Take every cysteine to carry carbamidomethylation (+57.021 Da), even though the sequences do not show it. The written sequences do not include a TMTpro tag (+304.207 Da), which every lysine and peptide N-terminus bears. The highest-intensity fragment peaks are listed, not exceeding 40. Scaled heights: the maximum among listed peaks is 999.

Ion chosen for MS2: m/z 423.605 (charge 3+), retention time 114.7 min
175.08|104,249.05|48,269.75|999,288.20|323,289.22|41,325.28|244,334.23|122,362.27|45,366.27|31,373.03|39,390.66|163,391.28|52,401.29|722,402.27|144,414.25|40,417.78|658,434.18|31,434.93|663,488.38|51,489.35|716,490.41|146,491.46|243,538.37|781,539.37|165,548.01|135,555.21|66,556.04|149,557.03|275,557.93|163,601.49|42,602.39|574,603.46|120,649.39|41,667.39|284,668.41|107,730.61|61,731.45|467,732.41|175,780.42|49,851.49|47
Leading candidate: LALEHLLR
Confidence in the match: 99%
Also possible: none in contention
PTMs: only the fixed ones
Molecular formula: C52[13C]7H102N14[15N]2O14
Monoisotopic mass: 1267.7937 Da
Matched intensity: 88%
Bonds covered: 7 of 7
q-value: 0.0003
Protein match: Protein BCAP (ODF2L, Q9ULJ1)
Protein positions: 111-118
Peaks accounted for: 175.08 y1+, 269.75 y4++, 288.20 y2+, 325.28 y5-H2O++, 334.23 y5++, 366.27 b4++, 390.66 y6++, 401.29 y3+, 402.27 y3+ iso1, 417.78 parent-H2O+++, 434.93 b5++, 489.35 b2+, 490.41 b2+ iso1, 491.46 b6++, 538.37 y4+, 539.37 y4+ iso1, 548.01 b7++, 602.39 b3+, 603.46 b3+ iso1, 649.39 y5-H2O+, 667.39 y5+, 668.41 y5+ iso1, 731.45 b4+, 732.41 b4+ iso1, 780.42 y6+, 851.49 y7+

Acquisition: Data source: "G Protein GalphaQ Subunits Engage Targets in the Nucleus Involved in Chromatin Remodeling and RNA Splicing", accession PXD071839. Organism of origin: Homo sapiens. For digestion, trypsin was used. Measured on Orbitrap Fusion (CID). Fragments were measured at unit resolution, so match them within 0.5 m/z.